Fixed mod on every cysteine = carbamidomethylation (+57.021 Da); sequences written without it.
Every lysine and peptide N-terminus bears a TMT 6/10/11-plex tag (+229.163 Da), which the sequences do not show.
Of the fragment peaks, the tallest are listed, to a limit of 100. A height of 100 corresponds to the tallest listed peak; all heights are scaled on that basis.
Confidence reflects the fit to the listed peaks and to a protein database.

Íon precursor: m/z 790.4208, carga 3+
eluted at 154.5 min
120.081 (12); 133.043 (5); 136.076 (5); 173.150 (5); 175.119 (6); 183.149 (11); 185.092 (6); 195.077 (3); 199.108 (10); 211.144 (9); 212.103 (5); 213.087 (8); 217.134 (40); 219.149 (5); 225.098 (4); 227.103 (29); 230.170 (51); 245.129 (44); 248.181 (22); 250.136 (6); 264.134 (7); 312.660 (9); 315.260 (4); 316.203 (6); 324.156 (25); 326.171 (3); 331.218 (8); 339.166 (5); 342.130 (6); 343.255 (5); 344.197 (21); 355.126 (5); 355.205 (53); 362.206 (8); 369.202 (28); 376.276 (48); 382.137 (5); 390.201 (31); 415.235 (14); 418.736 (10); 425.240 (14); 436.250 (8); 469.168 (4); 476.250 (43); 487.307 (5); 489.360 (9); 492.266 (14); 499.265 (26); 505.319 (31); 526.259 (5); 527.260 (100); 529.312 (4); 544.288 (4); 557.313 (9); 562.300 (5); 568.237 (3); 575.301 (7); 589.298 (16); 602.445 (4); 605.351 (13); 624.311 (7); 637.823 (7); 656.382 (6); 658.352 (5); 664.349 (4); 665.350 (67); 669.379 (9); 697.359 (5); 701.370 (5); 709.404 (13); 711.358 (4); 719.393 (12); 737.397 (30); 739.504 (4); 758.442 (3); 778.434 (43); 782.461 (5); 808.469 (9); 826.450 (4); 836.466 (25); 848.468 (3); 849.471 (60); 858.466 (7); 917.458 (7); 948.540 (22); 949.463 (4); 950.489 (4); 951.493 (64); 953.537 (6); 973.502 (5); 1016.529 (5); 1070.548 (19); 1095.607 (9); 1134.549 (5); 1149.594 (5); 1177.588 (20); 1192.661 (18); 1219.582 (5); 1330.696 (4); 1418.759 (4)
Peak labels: b2 (527.26), y3 (665.35), b6 (951.49), y5 (849.47), intact tag (230.17), y1 (376.28), int(PF) (245.13), y4 (778.43), b6(2+) (476.25), int(PF-CO) (217.13), b1 (390.20), y2 (505.32), b4 (737.40), int(PE) (227.10), b4(2+) (369.20), a2 (499.27), b5 (836.47), int(PEP) (324.16), y6 (948.54), int(PFV) (344.20), b8 (1177.59), y8 (1192.66), b8(2+) (589.30), y5(2+) (425.24), int(PFVA) (415.24), a4 (709.40), imm. F (120.08), b4-H2O (719.39), int(PL-CO) (183.15), int(PE-CO) (199.11), b5(2+) (418.74), int(PL) (211.14), b3(2+) (312.66), y7 (1095.61), a5 (808.47), int(DP) (213.09), a1 (362.21), b9(2+) (637.82), b3 (624.31), b2(2+) (264.13), int(DP-CO) (185.09), int(DPE) (342.13), a8 (1149.59), y2-H2O (487.31), imm. C(cam) (133.04), y10-NH3(2+) (701.37), b10(2+) (711.36), y10 (1418.76)
Top candidate: CHPLVDPEPFVALCEK, confident
Precursor mass error: +3.4 ppm
Matched intensity: 75%
Cleavages seen: 14 of 15
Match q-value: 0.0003
From protein: von Willebrand factor (VWF, P04275)
Measured neutral mass: 2368.241 Da
Order not fixed by the main ion series: P7-E8

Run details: This one is from Homo sapiens. Sample conditions: material: lung tissue; clinical group: never-smoker lung adenocarcinoma without EGFR or ALK alteration; extract: tryptic peptides, high-pH reversed-phase fraction, global proteome; fraction: 15. The proteins had been digested by trypsin. Setup: Q Exactive, HCD.